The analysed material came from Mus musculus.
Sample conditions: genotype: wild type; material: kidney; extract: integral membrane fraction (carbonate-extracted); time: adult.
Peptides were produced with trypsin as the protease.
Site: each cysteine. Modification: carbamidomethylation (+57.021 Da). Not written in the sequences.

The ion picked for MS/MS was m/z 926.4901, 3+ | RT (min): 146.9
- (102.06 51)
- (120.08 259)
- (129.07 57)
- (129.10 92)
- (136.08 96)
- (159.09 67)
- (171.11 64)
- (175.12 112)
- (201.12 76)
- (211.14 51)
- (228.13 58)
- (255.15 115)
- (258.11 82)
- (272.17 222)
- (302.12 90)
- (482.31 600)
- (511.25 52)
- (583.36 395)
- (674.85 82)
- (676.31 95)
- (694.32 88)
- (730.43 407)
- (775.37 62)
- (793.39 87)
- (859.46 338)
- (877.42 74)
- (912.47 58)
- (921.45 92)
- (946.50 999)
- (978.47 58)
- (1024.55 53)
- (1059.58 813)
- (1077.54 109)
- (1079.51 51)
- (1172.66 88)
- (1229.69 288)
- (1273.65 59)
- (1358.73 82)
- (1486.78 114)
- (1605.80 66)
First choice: GMGSTFIVQGVTLGAEGIISEFTPLPR, 99%
Molecular formula: C125H201N31O38S | Error: +0.5 ppm | Matched intensity: 89% | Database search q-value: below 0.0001 | From protein: Mitochondrial outer membrane protein SLC25A46 (Slc25a46, Q9CQS4) | Protein positions: 162-188 | Taxon: Mus musculus
Peak assignments: 102.06 imm(E); 120.08 imm(F); 129.07 internal GA; 171.11 internal LG; 175.12 y(1); 201.12 internal VT; 211.14 internal PL; 228.13 internal VQ; 255.15 y(2)-17; 258.11 internal GAE; 272.17 y(2); 482.31 y(4); 583.36 y(5); 676.31 b(7)-18; 694.32 b(7); 730.43 y(6); 775.37 b(8)-18; 793.39 b(8); 859.46 y(7); 921.45 b(9); 946.50 y(8); 978.47 b(10); 1059.58 y(9); 1077.54 b(11); 1172.66 y(10); 1229.69 y(11); 1273.65 b(13)-18; 1358.73 y(12); 1486.78 y(14); 1605.80 b(17)